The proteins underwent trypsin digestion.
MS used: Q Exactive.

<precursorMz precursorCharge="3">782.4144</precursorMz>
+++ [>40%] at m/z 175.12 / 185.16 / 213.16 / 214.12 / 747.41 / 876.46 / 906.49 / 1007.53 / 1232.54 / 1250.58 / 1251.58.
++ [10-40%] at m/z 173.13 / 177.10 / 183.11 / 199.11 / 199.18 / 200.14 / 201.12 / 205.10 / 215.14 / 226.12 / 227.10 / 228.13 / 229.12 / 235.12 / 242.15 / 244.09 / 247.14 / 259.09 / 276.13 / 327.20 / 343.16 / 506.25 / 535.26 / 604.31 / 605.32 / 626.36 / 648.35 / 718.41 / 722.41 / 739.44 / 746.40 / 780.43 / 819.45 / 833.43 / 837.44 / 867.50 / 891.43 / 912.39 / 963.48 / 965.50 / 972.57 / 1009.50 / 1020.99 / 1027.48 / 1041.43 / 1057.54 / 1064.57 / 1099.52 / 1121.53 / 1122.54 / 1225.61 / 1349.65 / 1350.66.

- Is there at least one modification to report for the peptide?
  Modifications to report: none.

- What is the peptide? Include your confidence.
  QLRDLIQQDDITSTLVTTER, very strong, 99%

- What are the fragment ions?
  175.12: y1; 242.15: b2; 506.25: y4; 604.31: b10-H2O++; 605.32: y5; 626.36: b5; 718.41: y6; 722.41: b6-NH3; 739.44: b6; 819.45: y7; 867.50: b7; 906.49: y8; 1007.53: y9; 1225.61: b10; 1350.66: y12
Likely co-fragmented peptide: HPTVVFVYGGPQVQLVNNSYK, charge 3, m/z 782.75; its peaks: 235.12: b2; 780.43: b7; 837.44: y7; 965.50: y8; 1057.54: b10; 1064.57: y9